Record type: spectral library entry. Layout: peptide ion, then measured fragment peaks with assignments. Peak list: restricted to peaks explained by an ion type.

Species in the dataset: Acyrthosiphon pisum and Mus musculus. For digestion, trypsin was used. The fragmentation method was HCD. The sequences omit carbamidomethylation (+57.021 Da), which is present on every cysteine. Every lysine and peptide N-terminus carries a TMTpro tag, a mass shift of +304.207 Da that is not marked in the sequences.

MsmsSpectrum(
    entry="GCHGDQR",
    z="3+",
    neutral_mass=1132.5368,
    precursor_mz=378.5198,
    productMz=[110.0713,112.0869,158.0924,175.1190,195.0877,286.1507,303.1776,305.2146,306.6464,310.1149,362.2362,386.6621,416.1912,418.2054,475.2260,494.2717,522.2665,612.2841,772.3177],
    relInt=[100,4,3,11,2,6,51,6,5,3,10,2,5,3,19,15,16,7,2],
    ann=["Imm-H","Imm-R-NH3","y1-NH3","y1","int(HG)","y2-NH3","y2","cleaved tag","y5²⁺","int(HGD)","b1","y6²⁺","b5²⁺","y3","y4","a2","b2","y5","y6"]
)
ID confidence: 0.99